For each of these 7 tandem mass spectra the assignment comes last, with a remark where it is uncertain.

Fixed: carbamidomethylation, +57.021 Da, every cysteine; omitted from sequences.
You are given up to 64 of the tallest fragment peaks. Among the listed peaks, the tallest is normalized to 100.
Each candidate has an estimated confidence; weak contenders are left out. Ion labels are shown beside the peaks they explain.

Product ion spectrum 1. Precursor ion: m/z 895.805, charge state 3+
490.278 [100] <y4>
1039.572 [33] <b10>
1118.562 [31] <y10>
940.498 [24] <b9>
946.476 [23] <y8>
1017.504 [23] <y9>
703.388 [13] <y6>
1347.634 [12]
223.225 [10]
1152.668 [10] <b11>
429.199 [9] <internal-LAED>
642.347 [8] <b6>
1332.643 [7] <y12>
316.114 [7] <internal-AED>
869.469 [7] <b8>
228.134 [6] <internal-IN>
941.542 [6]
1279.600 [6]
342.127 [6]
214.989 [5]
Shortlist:
* KVDADLINAVLAEDVTANENVPAFR selected as M+1 - 90%
Molecular formula: C117H190N32O40; Theoretical neutral mass: 2683.3817 Da; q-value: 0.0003; Organism: Verticillium dahliae

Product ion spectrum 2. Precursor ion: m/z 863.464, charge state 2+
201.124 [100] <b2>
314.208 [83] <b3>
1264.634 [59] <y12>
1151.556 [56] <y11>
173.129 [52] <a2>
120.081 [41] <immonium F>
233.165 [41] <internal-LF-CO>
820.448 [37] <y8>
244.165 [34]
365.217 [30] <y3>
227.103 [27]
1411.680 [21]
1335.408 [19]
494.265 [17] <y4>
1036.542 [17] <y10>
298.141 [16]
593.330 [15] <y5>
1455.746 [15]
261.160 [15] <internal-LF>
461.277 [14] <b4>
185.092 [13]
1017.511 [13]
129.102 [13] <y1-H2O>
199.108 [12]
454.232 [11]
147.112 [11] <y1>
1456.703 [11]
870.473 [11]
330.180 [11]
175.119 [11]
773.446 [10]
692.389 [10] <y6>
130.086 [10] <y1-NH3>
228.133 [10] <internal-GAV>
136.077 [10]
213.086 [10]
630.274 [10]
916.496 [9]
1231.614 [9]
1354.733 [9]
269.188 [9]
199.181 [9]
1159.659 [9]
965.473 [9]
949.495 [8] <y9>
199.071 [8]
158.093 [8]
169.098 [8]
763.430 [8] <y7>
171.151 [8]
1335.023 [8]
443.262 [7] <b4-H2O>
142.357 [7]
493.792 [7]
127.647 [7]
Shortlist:
* SLLFLDSEGAVVEFAK selected as M+1 - 99%
Molecular formula: C80H125N17O25; Theoretical neutral mass: 1723.9033 Da; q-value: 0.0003; Organism: Verticillium dahliae

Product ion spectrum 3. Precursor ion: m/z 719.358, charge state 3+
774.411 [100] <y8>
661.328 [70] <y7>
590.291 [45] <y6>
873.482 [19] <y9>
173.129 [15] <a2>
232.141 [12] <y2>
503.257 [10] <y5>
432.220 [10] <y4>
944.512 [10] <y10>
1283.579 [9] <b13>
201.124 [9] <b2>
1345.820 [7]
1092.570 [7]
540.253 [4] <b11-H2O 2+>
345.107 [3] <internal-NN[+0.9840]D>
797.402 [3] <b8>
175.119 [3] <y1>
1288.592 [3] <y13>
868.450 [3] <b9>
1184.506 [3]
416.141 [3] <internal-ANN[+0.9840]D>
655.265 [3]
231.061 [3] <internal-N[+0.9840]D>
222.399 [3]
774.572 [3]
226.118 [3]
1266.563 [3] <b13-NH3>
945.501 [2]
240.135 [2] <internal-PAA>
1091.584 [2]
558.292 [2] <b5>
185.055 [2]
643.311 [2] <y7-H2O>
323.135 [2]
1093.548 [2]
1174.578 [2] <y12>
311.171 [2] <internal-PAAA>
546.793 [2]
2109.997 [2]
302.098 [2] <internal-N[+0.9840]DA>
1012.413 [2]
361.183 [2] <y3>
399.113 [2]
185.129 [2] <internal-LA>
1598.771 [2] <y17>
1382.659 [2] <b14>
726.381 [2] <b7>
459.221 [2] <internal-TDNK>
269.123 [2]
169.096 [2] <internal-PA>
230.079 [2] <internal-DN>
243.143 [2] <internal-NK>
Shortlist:
* VTDNKPAAANN[+0.9840]DAVLASAAEGR - 80%
* VTDNKPAAAN[+0.9840]NDAVLASAAEGR - 15%
The site of the modification is ambiguous.
Organism: Verticillium dahliae

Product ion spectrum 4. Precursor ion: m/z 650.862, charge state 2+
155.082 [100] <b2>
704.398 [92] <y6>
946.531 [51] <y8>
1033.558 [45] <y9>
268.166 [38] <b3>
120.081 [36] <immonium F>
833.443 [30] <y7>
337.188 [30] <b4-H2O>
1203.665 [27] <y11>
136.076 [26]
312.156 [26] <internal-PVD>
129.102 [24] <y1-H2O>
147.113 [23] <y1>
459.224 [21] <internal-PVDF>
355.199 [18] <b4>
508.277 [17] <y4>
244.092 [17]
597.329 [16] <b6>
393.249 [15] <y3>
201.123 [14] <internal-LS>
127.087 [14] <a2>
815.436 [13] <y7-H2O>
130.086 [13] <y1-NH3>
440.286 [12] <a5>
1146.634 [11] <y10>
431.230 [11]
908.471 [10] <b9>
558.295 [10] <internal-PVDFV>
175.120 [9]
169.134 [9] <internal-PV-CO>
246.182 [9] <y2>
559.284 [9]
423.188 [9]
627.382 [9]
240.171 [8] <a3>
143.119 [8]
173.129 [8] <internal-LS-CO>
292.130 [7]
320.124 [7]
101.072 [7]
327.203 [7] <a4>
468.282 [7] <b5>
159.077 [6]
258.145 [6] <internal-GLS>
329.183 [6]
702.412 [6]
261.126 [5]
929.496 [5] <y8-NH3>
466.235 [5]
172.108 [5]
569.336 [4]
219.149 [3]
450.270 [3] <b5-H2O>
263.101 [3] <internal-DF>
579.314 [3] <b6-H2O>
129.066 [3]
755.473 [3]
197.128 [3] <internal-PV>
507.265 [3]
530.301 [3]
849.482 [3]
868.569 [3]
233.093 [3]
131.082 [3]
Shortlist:
* PGLSLEPVDFVK - 99%
Molecular formula: C61H97N13O18; Theoretical neutral mass: 1299.7075 Da; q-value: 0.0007

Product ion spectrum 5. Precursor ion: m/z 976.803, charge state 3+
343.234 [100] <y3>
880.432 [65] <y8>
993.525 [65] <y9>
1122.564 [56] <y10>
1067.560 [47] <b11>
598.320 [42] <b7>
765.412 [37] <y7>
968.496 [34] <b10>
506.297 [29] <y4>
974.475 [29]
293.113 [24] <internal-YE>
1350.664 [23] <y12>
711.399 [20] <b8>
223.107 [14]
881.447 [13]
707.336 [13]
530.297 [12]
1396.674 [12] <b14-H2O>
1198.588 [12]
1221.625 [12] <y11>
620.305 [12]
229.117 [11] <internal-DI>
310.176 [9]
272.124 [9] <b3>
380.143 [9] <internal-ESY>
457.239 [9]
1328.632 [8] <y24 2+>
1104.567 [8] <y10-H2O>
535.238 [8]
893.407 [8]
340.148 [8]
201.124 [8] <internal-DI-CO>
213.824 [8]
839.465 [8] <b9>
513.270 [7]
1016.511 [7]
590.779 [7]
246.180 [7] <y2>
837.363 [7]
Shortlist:
* VGDIGGVIQEVMESYEVEIDGTTYPVK selected as M+1 - 90%
Molecular formula: C129H203N29O46S; Theoretical neutral mass: 2926.4158 Da; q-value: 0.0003; Organism: Verticillium dahliae

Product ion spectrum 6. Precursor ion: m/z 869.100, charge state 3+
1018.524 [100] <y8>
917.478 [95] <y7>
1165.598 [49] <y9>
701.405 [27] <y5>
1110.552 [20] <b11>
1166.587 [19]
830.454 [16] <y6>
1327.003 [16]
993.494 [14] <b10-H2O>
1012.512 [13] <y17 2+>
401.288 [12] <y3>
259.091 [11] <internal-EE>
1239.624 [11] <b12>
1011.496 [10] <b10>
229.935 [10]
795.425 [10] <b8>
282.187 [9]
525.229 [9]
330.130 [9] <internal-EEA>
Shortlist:
* IPSEGPTLDTVEEAFTSENWIIR selected as M+1 - 99%
Molecular formula: C116H178N28O40; Theoretical neutral mass: 2603.2755 Da; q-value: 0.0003; Organism: Verticillium dahliae

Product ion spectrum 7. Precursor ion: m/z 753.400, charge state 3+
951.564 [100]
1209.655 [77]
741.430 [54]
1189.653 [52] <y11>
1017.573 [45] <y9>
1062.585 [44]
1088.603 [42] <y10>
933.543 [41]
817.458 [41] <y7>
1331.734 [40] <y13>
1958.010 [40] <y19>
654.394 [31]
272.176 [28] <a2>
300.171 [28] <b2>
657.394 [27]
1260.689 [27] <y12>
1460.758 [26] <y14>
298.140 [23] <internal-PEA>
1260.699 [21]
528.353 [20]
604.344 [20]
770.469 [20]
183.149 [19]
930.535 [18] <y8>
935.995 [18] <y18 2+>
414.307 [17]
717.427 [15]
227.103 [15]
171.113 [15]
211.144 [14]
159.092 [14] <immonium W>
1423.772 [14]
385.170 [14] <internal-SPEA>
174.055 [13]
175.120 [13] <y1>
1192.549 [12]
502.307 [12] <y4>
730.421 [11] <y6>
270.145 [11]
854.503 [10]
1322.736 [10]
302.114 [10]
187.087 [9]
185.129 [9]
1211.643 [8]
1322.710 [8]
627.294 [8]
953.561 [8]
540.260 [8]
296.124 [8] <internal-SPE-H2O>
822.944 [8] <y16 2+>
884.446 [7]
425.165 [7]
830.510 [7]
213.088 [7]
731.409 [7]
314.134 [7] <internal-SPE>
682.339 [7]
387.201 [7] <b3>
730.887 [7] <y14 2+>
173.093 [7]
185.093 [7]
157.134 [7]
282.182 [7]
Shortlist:
* IWSPEALEAATASLSVEAQKR selected as M+1 - 99%
Molecular formula: C99H161N27O33; Theoretical neutral mass: 2256.1750 Da; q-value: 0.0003

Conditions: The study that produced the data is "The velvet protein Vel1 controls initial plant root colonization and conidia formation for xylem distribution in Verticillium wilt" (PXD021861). Sample source (organism): Verticillium dahliae JR2. The peptides result from digestion with trypsin. The instrument used was Q Exactive HF. Multiply charged fragments may be listed at their singly charged m/z, since the data were charge-deconvoluted.